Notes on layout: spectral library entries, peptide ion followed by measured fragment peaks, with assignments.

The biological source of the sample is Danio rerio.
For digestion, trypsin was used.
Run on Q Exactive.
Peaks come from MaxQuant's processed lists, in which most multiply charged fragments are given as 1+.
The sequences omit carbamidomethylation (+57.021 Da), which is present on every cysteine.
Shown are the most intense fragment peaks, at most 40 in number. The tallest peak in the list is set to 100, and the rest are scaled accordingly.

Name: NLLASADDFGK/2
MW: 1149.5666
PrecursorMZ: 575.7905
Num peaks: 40
101.071 7
110.072 19
120.081 14 immonium F
129.102 17 y1-H2O
130.086 7 y1-NH3
136.075 26
141.102 7
147.113 14 y1
155.118 13
159.091 18
175.119 5
182.129 12
183.113 31
187.144 7
199.181 5
200.139 100 a2
204.134 11 y2
210.124 9 b2-H2O
228.134 37 b2
237.123 7
294.148 17
306.126 5
312.155 5
316.129 5
341.217 22 b3
351.203 17 y3
393.215 9
466.228 11 y4
522.258 6
581.253 6 y5
644.339 13
708.334 14
739.317 13 y7
740.332 6
810.360 34 y8
858.471 10
884.433 6
922.462 6
923.446 36 y9
1067.585 11
Confidence in the match: 0.99